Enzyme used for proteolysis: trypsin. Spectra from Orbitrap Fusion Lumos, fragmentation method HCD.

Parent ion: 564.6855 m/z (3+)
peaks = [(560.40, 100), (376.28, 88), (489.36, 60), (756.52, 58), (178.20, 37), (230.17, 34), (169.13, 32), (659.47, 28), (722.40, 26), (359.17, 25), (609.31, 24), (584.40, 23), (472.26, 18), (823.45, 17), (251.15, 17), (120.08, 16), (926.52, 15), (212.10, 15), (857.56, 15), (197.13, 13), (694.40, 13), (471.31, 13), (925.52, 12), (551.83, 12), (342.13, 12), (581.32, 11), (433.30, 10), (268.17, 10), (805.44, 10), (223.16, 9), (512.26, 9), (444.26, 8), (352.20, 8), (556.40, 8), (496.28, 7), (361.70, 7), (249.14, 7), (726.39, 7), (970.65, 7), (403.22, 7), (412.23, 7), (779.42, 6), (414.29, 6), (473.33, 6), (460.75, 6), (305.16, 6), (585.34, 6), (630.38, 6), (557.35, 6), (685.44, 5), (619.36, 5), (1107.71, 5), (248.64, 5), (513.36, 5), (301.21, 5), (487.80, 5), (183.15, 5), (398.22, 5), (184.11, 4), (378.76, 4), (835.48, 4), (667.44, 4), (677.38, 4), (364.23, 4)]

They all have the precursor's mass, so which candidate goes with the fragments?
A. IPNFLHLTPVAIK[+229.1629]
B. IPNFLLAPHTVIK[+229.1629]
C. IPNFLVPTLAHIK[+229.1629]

The answer is A.

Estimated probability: 99%
Assigned peaks:
  376.28 y1
  489.36 y2
  560.40 y3
  659.47 y4
  756.52 y5
  378.76 y5 2+
  857.56 y6
  970.65 y7
  1107.71 y8
  472.26 b4
  585.34 b5
  722.40 b6
  361.70 b6 2+
  835.48 b7
  183.15 a2
  444.26 a4
  557.35 a5
  694.40 a6
  169.13 int(PV-CO)
  184.11 int(PN-CO)
  197.13 int(PV)
  212.10 int(PN)
  223.16 int(LH-CO)
  251.15 int(LH)
  268.17 int(PVA)
  352.20 int(HLT)
  359.17 int(PNF)
  364.23 int(LHL)
  398.22 int(FLH)
  512.26 int(NFLH)
  609.31 int(PNFLH)
  120.08 immonium F
  230.17 intact tag